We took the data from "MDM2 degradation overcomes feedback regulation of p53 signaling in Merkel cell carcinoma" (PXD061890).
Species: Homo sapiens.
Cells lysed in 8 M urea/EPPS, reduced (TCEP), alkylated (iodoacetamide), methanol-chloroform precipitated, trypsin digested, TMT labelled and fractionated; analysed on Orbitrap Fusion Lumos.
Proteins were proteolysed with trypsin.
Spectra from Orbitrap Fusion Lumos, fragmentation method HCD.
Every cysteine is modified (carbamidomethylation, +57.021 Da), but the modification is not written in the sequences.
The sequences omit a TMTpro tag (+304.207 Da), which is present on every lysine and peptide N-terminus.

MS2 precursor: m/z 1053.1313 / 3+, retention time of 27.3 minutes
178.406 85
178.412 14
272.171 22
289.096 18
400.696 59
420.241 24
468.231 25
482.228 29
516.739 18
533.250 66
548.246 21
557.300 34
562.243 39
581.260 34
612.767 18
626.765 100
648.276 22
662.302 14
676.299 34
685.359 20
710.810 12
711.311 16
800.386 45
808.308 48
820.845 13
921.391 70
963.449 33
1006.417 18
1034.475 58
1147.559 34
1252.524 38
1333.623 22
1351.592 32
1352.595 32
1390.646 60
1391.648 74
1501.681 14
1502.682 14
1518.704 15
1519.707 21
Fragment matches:
y2: 272.171
y4: 533.250
y5: 648.276
y6: 808.308
y7: 921.391
y8: 1034.475
y9: 1147.559
y11: 1333.623
y12: 1390.646
y13: 1518.704
b1: 420.241
b2: 557.300
b3: 685.359
b4: 800.386
b4++: 400.696
b5: 963.449
b5++: 482.228
b6++: 562.243
b7: 1252.524
b7++: 626.765
b8: 1351.592
b8++: 676.299
y13-NH3: 1501.681
int CQ: 289.096
b8 isotope: 1352.595
y12 isotope: 1391.648
y13-NH3 isotope: 1502.682
y13 isotope: 1519.707
Top candidate: DHQDYCEVCQQGGEIILCDTCPR
Confidence: 99%
PTMs: only the fixed ones
Matched intensity: 79%
Termini: one end was not made by the enzyme
Residues whose order the peaks leave open: C9-Q10, G13-E14, T20-C21, P22-R23